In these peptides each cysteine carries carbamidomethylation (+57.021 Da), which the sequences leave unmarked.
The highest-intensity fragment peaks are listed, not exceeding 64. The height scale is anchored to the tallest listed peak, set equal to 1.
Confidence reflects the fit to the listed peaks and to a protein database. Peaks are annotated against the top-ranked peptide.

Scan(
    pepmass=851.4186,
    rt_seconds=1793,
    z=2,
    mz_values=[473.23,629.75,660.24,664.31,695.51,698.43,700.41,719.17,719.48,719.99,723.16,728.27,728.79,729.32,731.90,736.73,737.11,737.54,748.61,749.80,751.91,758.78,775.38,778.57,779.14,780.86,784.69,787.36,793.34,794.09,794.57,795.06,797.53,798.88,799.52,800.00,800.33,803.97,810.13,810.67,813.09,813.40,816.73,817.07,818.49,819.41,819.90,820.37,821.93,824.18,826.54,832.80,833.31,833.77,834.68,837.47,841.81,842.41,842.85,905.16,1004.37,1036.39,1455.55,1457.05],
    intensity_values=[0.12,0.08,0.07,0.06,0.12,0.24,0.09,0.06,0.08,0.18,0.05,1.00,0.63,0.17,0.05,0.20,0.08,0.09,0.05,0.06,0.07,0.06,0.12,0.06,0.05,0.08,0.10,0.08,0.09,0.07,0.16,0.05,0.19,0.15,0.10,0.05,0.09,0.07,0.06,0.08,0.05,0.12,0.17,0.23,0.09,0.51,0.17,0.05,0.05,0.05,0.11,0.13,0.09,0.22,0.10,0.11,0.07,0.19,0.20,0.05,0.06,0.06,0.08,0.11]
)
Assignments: y4 (473.23); y6 +PQ (698.43); y7 +V (797.53); y13 (1455.55); y13(2+) (728.27); b9 (1004.37); prec-H2O(2+) (842.41)
Best candidate: M[+15.9949]VPMNNSDVPQPTKK [0.85]
Chemical formula: C71H120N20O24S2
Theoretical neutral mass: 1700.8226 Da
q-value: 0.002
Observed mass: 1700.823 Da
Residues whose order the peaks leave open: M1-V2, P3-D8, P10-Q11, P12-K15

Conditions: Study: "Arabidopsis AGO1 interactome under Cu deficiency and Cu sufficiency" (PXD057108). Organism of origin: Arabidopsis thaliana. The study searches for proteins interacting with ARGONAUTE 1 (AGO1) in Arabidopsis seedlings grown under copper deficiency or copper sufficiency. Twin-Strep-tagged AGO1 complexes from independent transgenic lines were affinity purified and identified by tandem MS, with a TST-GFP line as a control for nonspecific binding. Experimental condition: strain: Col-0; material: seedlings; time: 12 days growth; extract: Strep-Tactin affinity purification of TST-AGO1 complexes. Digestion enzyme: trypsin. Recorded with CID fragmentation (instrument: Orbitrap Fusion). Expect fragment mass errors of up to 0.5 m/z.